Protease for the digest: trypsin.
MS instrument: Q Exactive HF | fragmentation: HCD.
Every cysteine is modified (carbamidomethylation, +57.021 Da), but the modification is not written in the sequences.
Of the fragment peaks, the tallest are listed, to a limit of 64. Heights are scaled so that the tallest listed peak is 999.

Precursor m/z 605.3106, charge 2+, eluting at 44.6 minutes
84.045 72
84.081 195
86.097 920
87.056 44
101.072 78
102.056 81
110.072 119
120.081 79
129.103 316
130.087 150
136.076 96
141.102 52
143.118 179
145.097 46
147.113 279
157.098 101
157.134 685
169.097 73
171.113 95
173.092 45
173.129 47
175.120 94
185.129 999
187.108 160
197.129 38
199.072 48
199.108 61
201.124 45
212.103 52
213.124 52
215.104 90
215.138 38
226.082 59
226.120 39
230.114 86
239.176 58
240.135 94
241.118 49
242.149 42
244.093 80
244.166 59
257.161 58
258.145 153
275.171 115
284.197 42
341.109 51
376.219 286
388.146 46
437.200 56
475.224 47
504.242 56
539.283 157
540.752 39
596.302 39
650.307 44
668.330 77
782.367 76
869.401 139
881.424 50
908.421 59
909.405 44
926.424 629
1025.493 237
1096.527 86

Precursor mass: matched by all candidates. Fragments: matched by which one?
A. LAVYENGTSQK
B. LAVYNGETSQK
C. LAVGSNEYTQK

C.

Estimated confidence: 0.99
What each peak is:
m/z 147.113: y1
m/z 275.171: y2
m/z 376.219: y3
m/z 539.283: y4
m/z 668.330: y5
m/z 782.367: y6
m/z 869.401: y7
m/z 926.424: y8
m/z 1025.493: y9
m/z 1096.527: y10
m/z 185.129: b2
m/z 284.197: b3
m/z 129.103: y1-H2O
m/z 130.087: y1-NH3
m/z 257.161: y2-H2O
m/z 258.145: y2-NH3
m/z 504.242: y9-H2O++
m/z 157.134: a2
m/z 596.302: parent-H2O++
m/z 143.118: AV-CO internal
m/z 157.098: VG internal
m/z 171.113: AV internal
m/z 212.103: TQ-H2O internal
m/z 226.082: NE-H2O internal
m/z 230.114: TQ internal
m/z 244.093: NE internal
m/z 388.146: GSNE internal
m/z 84.045: imm. E-H2O
m/z 84.081: imm. K-NH3
m/z 86.097: imm. L/I
m/z 87.056: imm. N
m/z 101.072: imm. Q
m/z 102.056: imm. E
m/z 136.076: imm. Y